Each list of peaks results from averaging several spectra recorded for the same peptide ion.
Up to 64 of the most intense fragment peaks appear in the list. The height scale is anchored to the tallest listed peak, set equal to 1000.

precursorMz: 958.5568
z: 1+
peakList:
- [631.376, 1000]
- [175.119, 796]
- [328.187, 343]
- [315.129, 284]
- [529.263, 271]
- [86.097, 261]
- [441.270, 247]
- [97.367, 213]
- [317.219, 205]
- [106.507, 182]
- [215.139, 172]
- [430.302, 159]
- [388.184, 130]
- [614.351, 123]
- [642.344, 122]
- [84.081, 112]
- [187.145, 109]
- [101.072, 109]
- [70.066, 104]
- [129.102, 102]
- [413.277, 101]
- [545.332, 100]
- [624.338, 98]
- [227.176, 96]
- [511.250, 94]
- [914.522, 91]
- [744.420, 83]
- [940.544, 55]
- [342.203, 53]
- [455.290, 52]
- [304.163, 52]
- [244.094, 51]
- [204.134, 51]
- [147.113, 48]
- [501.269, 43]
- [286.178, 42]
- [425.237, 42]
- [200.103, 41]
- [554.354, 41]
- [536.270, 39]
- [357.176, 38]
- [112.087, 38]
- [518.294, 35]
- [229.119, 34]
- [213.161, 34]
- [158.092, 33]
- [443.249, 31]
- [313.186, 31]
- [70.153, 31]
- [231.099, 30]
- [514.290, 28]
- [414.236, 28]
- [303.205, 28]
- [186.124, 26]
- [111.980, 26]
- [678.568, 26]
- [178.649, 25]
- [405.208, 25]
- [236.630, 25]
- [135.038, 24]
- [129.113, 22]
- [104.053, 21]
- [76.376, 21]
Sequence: TLAQDILGK
How sure: 99%
Elemental formula: C42H75N11O14 | Monoisotopic mass: 957.5495 Da | Explained intensity: 42% | From protein: Lysine--tRNA ligase (lysS, P0A8N3) | Residues the ladder does not order: T1-L2
Matched peaks: 315.129 [int(AQD)], 529.263 [b(5)], 86.097 [imm. L/I], 317.219 [y(3)], 215.139 [b(2)], 430.302 [y(4)], 614.351 [a(6)], 642.344 [b(6)], 84.081 [imm. K-17], 187.145 [a(2)], 101.072 [imm. Q], 129.102 [y(1)-18], 413.277 [y(4)-17], 545.332 [y(5)], 624.338 [b(6)-18], 511.250 [b(5)-18], 744.420 [y(7)], 940.544 [precursor-18], 342.203 [int(DIL)], 204.134 [y(2)], 147.113 [y(1)], 501.269 [a(5)], 286.178 [b(3)], 357.176 [int(QDI)], 313.186 [int(LAQ)], 414.236 [b(4)], 186.124 [y(2)-18]

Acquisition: The origin of the sample is Escherichia coli. Fragmented by HCD.